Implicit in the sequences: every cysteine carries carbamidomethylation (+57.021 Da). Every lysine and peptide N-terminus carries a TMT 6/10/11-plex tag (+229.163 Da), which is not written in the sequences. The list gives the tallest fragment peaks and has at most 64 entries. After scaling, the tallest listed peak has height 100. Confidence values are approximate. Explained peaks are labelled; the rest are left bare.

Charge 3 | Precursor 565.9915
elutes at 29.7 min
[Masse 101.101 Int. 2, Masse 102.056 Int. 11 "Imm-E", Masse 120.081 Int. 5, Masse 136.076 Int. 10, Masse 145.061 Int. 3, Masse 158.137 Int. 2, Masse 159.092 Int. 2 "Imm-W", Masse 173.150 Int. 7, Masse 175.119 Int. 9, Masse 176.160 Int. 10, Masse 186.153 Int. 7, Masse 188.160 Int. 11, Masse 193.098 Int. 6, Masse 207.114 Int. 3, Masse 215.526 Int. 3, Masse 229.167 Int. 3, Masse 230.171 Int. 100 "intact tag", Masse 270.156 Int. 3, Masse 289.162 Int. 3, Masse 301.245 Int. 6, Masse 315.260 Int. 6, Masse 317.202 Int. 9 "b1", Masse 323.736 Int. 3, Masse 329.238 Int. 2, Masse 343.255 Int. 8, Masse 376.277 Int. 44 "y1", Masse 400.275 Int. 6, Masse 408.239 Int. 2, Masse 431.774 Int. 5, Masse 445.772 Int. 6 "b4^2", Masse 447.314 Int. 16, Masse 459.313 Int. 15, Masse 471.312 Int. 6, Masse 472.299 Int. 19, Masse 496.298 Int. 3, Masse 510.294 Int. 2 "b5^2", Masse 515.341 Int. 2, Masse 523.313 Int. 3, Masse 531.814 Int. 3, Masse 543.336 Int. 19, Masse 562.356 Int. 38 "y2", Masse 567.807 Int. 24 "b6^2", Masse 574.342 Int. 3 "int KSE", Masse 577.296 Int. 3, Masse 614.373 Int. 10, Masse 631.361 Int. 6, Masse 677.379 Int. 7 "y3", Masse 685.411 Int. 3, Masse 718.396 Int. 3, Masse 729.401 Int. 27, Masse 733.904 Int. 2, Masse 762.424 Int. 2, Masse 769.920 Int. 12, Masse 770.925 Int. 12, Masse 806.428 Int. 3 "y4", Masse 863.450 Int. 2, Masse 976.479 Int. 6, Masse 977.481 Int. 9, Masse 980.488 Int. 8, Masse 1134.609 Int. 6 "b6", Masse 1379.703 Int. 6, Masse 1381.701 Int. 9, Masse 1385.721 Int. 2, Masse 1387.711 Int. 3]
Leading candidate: SKSEEDWK
Match probability: 0.99
Other candidates: none
Modified residues: only the fixed ones
Molecular formula: C67[13C]12H125N14[15N]3O23
Mass error: +4.6 ppm
Explained intensity: 43%
Cleavages seen: 5 of 7
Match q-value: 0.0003
Neutral mass: 1694.953 Da
Order taken from the database: K2-E4

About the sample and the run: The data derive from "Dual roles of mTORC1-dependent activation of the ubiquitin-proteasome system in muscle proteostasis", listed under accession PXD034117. Species sampled: Mus musculus. Conditions of this sample: material: skeletal muscle. The protein sample was treated with trypsin for digestion. Mass spectrometer: Q Exactive HF.